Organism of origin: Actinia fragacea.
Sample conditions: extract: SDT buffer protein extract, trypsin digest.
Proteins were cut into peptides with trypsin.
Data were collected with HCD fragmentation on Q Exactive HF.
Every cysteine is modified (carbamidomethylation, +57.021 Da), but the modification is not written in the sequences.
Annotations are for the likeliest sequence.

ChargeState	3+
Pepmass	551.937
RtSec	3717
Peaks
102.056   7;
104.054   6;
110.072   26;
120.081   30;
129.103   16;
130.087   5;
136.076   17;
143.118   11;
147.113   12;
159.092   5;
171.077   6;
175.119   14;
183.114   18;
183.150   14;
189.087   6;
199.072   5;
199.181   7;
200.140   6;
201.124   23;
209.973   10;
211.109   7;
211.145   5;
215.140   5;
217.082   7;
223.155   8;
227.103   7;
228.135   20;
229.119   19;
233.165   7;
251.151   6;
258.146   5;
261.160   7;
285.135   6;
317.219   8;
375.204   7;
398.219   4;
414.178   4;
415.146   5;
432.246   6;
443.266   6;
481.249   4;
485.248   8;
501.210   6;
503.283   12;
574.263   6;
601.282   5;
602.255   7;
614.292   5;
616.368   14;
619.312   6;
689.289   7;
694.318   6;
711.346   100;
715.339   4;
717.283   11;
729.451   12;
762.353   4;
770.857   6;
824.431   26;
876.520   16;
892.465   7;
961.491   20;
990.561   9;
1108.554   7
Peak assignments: 102.056 (E immonium) | 110.072 (H immonium) | 120.081 (F immonium) | 136.076 (Y immonium) | 171.077 (int TS-H2O) | 175.119 (y1) | 183.150 (int IP-CO) | 189.087 (int TS) | 199.072 (int DT-H2O) | 201.124 (a2) | 211.109 (b2-H2O) | 211.145 (int IP) | 217.082 (int DT) | 223.155 (int HI-CO) | 227.103 (int PE) | 229.119 (b2) | 251.151 (int HI) | 285.135 (int FH) | 398.219 (int FHI) | 414.178 (int EFH) | 481.249 (y7++) | 485.248 (y3) | 501.210 (int SEFH) | 614.292 (y4) | 694.318 (y5-NH3) | 711.346 (y5) | 770.857 (y12++) | 824.431 (y6) | 961.491 (y7) | 1108.554 (y8)
Assignment: IDTSEFHIPEFYR (secure, 99%)
Elemental formula: C77H108N18O23; Theoretical neutral mass: 1652.7835 Da; Matched intensity: 58%; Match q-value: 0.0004; Neutral mass: 1652.789 Da; Order not fixed by the main ion series: T3-E5, F11-Y12